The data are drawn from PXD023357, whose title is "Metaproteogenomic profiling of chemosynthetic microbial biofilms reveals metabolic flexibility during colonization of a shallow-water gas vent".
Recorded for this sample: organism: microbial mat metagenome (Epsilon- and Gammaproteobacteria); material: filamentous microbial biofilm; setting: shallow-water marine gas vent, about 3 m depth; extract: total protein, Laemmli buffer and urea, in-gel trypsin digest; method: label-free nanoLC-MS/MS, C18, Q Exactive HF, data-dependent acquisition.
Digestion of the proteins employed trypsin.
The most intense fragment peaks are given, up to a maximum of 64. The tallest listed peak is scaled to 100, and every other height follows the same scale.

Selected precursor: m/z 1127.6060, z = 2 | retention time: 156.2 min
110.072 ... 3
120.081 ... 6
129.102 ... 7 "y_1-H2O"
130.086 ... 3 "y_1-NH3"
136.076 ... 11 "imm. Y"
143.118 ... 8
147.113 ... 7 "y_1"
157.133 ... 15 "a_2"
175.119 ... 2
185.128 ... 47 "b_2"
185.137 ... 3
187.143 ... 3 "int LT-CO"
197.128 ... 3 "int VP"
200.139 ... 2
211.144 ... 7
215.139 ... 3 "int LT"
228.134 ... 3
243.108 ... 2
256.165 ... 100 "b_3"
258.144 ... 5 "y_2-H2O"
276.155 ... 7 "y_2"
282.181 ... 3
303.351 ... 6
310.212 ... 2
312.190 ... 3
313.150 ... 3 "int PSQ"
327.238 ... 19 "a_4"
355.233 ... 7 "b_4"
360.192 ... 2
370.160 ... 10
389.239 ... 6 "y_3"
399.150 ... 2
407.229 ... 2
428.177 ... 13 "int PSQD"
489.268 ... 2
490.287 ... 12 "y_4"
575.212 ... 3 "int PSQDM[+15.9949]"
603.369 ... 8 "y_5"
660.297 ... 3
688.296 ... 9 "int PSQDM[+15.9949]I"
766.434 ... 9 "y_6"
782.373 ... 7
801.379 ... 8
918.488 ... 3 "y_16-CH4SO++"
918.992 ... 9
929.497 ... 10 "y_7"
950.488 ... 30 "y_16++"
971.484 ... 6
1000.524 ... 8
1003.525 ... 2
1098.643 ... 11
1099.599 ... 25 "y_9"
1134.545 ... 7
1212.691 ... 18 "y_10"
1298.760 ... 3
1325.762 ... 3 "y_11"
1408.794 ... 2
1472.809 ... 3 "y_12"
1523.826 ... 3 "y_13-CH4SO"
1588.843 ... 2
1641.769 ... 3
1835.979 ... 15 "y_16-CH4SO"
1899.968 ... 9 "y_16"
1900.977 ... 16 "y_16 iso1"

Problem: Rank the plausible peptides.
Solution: AIAVPSQDM[+15.9949]ILGLYYLTLEK - confident

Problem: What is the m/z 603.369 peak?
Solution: For m/z 603.369, the assignment is y_5: the last 5 residues (LTLEK), charge 1+.

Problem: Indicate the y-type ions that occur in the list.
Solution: y1, y2, y3, y4, y5, y6, y7, y9, y10, y11, y12 and y16.

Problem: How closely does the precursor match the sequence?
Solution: By calculation the m/z is 1127.6056, which means an error of +0.3 ppm.

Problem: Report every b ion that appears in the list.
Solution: b2, b3 and b4.